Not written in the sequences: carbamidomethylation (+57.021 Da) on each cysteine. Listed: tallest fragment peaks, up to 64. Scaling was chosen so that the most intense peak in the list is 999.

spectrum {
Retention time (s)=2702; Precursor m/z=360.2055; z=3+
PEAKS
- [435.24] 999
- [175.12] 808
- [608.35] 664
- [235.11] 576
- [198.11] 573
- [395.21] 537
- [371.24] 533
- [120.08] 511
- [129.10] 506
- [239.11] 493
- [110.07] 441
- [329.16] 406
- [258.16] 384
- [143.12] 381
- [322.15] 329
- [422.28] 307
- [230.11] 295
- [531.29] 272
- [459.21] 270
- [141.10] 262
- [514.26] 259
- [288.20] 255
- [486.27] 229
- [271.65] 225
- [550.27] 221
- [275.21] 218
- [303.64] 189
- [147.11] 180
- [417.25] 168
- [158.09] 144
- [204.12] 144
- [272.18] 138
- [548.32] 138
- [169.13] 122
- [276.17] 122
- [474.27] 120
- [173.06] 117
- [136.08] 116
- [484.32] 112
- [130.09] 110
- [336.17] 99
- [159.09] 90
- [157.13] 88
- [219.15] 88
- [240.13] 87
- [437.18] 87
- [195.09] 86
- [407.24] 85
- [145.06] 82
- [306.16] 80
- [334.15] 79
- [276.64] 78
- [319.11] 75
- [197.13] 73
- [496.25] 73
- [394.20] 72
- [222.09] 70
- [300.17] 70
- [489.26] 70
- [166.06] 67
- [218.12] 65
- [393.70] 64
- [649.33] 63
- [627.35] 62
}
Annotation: 175.12 is y1+ +R, 288.20 is y2+ +L, 417.25 is y3+ +E, 531.29 is y4+ +N, 239.11 is b2+ +TH, 336.17 is b3+ +P, 435.24 is b4+ +V, 218.12 is b4++, 548.32 is b5+ +L, 158.09 is y1-NH3+, 514.26 is y4-NH3+, 627.35 is y5-NH3+, 407.24 is a4+, 110.07 is imm H
Match: THPVLNELR [almost certain, 99%]
Mods: none
Elemental formula: C47H79N15O14
Monoisotopic mass: 1077.5931 Da
Precursor mass error: +1.5 ppm
Bonds covered: 7 of 8
Measured neutral mass: 1077.595 Da
Residues whose order the peaks leave open: T1-H2

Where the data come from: Protease for the digest: trypsin. For these measurements the instrument was Orbitrap Exploris 480 and fragmentation was done by HCD.